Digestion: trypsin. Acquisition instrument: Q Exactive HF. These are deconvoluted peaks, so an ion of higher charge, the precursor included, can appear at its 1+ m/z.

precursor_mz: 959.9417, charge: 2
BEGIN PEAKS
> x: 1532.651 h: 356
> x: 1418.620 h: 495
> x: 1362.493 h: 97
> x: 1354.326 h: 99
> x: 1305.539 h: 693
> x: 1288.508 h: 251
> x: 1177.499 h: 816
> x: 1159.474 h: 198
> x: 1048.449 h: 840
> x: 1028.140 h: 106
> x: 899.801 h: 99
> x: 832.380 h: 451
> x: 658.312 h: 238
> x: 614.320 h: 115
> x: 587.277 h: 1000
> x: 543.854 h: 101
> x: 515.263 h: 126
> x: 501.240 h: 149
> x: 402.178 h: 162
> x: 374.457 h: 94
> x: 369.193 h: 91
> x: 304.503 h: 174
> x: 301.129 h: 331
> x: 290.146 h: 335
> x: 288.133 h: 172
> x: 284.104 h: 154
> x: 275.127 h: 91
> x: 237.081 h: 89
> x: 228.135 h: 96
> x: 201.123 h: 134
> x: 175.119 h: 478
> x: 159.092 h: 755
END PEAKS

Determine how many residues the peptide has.
17 amino acid residues.

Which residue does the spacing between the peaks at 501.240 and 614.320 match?
The gap equals 113.080 and corresponds to leucine or isoleucine (L/I), which has a residue mass of 113.084.

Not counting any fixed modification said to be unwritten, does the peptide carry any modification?
No, nothing to report.

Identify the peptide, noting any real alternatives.
  VTWNLQESESSAPAEDR [0.99]

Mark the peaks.
175.119,y1
290.146,y2
587.277,y5
658.312,y6
832.380,y8
1048.449,y10
1177.499,y11
1305.539,y12
1418.620,y13
201.123,b2
501.240,b4
614.320,b5
1159.474,y11-H2O
1288.508,y12-NH3
369.193,b3-H2O
228.135,int. NL
288.133,int. TW
301.129,int. WN
402.178,int. TWN
515.263,int. TWNL
159.092,imm W

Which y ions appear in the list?
y1, y2, y5, y6, y8, y10, y11, y12 and y13.

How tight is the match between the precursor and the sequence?
That is an error of -0.8 ppm, since the calculated m/z is 959.9425.

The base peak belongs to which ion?
Ion: y5. m/z: 587.277. Corresponds to the last 5 residues (PAEDR), charge 1+.

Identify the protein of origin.
PHD and RING finger domain-containing protein 1 (PHRF1, Q9P1Y6), residues 1403 to 1419.